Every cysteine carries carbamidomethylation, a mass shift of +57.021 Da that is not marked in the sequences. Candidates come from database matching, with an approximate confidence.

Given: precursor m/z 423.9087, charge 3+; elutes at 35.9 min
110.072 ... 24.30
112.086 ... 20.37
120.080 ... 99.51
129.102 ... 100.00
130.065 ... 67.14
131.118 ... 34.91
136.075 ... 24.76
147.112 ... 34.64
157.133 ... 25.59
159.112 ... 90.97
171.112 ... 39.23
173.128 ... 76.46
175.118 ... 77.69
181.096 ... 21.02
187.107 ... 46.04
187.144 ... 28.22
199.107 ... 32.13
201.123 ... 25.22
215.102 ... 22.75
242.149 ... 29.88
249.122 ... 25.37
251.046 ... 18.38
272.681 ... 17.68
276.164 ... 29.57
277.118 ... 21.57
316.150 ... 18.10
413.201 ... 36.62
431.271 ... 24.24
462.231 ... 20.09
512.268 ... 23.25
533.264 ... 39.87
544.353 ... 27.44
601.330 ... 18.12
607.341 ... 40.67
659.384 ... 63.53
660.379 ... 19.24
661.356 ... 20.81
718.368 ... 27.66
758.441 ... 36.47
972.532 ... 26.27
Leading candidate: PTVDVVDLQKR (0.99)
Chemical formula: C55H96N16O18; Explained intensity: 30%; Backbone bonds with an ion: 7 of 10; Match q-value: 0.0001; Source protein: Large ribosomal subunit protein uL4 (rplD, A0A0K2G9L7); Protein positions: 2-12
Ions assigned:
110.072 ... 24.30 [n/a]
112.086 ... 20.37 [immonium R-NH3]
120.080 ... 99.51 [n/a]
129.102 ... 100.00 [n/a]
130.065 ... 67.14 [n/a]
131.118 ... 34.91 [n/a]
136.075 ... 24.76 [n/a]
147.112 ... 34.64 [n/a]
157.133 ... 25.59 [n/a]
159.112 ... 90.97 [n/a]
171.112 ... 39.23 [a2]
173.128 ... 76.46 [n/a]
175.118 ... 77.69 [y1]
181.096 ... 21.02 [b2-H2O]
187.107 ... 46.04 [n/a]
187.144 ... 28.22 [n/a]
199.107 ... 32.13 [b2]
201.123 ... 25.22 [n/a]
215.102 ... 22.75 [n/a]
242.149 ... 29.88 [n/a]
249.122 ... 25.37 [n/a]
251.046 ... 18.38 [n/a]
272.681 ... 17.68 [y4^2+]
276.164 ... 29.57 [n/a]
277.118 ... 21.57 [n/a]
316.150 ... 18.10 [internal TVD]
413.201 ... 36.62 [b4]
431.271 ... 24.24 [y3]
462.231 ... 20.09 [n/a]
512.268 ... 23.25 [b5]
533.264 ... 39.87 [n/a]
544.353 ... 27.44 [y4]
601.330 ... 18.12 [n/a]
607.341 ... 40.67 [n/a]
659.384 ... 63.53 [y5]
660.379 ... 19.24 [n/a]
661.356 ... 20.81 [n/a]
718.368 ... 27.66 [n/a]
758.441 ... 36.47 [y6]
972.532 ... 26.27 [n/a]

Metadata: Source species: Nitrospira moscoviensis. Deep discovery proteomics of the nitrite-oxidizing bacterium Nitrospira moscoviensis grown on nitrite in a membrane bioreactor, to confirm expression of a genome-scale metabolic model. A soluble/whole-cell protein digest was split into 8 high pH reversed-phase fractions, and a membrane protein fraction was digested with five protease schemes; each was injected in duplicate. Digestion protease: trypsin. Tandem mass spectra were obtained on Q Exactive.